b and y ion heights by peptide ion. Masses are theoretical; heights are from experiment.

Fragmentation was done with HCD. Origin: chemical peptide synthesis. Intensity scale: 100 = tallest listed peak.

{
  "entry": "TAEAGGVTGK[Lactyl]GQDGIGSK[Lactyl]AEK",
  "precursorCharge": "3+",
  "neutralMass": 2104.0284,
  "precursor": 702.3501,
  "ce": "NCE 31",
  "moz": [691.362,173.092,861.468,1161.575,147.113,976.495,586.283,302.135,687.331,373.172,347.193,760.384,1104.553,276.155,634.341,487.215,547.309,651.302,430.193,1519.760,804.446,431.237,944.468,744.352,915.447,346.185,1002.498,1001.490,809.918,1129.548,879.929,1418.712,552.780,622.791,902.458,736.355,1301.597],
  "rel": [100,72,44,42,39,37,37,33,16,16,16,14,13,13,11,11,11,10,7,7,6,6,5,5,4,3,3,3,3,2,2,2,1,1,1,1,1],
  "label": ["y6","b2","y8","y11","y1","y9","b7","b3","b8","b4","y3","y14^2","y10","y2","y5","b6","y4","b14^2","b5","y14","y7","y8^2","b10","b9","b19^2","y6^2","y20^2","b11","y15^2","b12","b18^2","y13","y10^2","b13^2","y18^2","b16^2","b14"]
}

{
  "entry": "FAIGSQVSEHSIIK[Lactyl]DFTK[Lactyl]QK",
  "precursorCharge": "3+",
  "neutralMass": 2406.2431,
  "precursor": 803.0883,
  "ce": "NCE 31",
  "moz": [219.113,1038.534,1038.547,838.430,1095.076,576.335,723.404,475.287,1151.631,275.171,147.113,1351.747,1131.076,1010.023,902.478,519.777,785.417,1130.595,572.275,332.197,744.906,966.507,1488.806,852.944,1264.715,703.377,1143.543,966.989,919.452,1704.880,476.250,628.817,1369.711,676.377,1569.827,842.931,1932.970,528.759,1256.627,1617.848,1067.047,604.309],
  "rel": [100,88,88,29,24,22,22,21,20,16,15,14,12,11,10,10,9,8,7,7,6,5,5,4,4,3,3,2,2,2,1,1,1,1,1,1,1,1,1,1,1,1],
  "label": ["b2","y17^2","y7","y6","y18^2","y4","y5","y3","y8","y2","y1","y10","b19^2","y16^2","y14^2","y7^2","b14^2","y19^2","b11^2","b3","y11^2","y15^2","y11","y13^2","y9","b7","b11","b17^2","b9","y13","b5","b12^2","b13","y10^2","b14","b15^2","b17","b10^2","b12","y12","b18^2","b6"]
}

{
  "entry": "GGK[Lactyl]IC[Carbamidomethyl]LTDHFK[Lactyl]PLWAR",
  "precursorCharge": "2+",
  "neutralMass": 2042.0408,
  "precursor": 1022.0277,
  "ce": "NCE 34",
  "moz": [315.166,642.372,175.119,1126.616,842.488,989.557,246.156,432.235,428.250,545.319,1342.690,1241.643],
  "rel": [100,47,32,30,19,15,13,10,8,8,8,7],
  "label": ["b3","y5","y1","y8","y6","y7","y2","y3","b4","y4","y10","y9"]
}

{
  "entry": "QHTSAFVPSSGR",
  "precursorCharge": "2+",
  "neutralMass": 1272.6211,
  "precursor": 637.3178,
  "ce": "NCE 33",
  "moz": [1008.511,503.257,907.463,749.394,820.431,266.125,602.326,175.119,573.289,367.172,672.310,406.204,771.378,232.140,319.172],
  "rel": [100,78,52,40,29,24,21,10,6,4,3,3,2,2,1],
  "label": ["y10","y5","y9","y7","y8","b2","y6","y1","y11^2","b3","b6","y4","b7","y2","y3"]
}

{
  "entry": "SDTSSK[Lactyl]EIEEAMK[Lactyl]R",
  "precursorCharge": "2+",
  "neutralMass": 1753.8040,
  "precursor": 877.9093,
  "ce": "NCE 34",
  "moz": [1077.525,948.482,835.398,175.119,1364.673,1277.641,706.355,577.313,1451.705,203.066,375.235,506.276,304.114,807.337,678.294],
  "rel": [100,99,86,66,59,53,49,46,27,26,22,22,11,5,5],
  "label": ["y8","y7","y6","y1","y10","y9","y5","y4","y11","b2","y2","y3","b3","b7","b6"]
}